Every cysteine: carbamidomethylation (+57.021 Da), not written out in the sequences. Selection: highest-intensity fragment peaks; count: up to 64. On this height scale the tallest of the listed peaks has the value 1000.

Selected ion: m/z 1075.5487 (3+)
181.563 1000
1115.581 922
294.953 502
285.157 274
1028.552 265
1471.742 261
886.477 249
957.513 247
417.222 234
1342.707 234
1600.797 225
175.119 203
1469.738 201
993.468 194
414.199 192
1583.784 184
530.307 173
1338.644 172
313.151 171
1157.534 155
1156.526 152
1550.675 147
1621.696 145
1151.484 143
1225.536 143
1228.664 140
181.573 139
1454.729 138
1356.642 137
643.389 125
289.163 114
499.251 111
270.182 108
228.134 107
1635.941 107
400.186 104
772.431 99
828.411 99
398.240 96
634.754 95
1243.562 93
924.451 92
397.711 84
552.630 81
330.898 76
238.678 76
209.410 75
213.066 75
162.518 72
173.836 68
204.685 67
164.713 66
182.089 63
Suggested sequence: EAQK(ac)LEHDYSILNK(ac)ENISAANELIQNR, probability 90%
Formula: C138H222N40O49
Calculated monoisotopic mass: 3223.6109 Da
Precursor mass error: +4.1 ppm
Share of listed intensity explained: 58%
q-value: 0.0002
Protein match: GTPase-activating protein GYP5 (GYP5, Q12344)
Location: 754-780
Taxon: Saccharomyces cerevisiae
Precursor neutral mass: 3223.624 Da
Peak assignments: 175.12: y1, 228.13: int LN, 285.16: int NK(ac), 289.16: y2, 398.24: int LNK(ac), 414.20: int NK(ac)E, 417.22: y3, 499.25: b4, 530.31: y4, 643.39: y5, 772.43: y6, 886.48: y7, 957.51: y8, 993.47: b8, 1028.55: y9, 1115.58: y10, 1156.53: b9, 1157.53: b9 isotope, 1228.66: y11, 1243.56: b10, 1338.64: b11-H2O, 1342.71: y12, 1356.64: b11, 1454.73: y13-NH3, 1469.74: b12, 1471.74: y13, 1583.78: b13

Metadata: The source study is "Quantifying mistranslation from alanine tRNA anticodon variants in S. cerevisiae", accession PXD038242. Derived from Saccharomyces cerevisiae. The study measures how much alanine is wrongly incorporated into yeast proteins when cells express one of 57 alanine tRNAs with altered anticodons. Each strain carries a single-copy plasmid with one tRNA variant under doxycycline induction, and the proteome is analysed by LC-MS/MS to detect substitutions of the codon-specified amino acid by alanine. Digestion enzyme: trypsin. Note that the data were acquired on Orbitrap Eclipse with HCD fragmentation.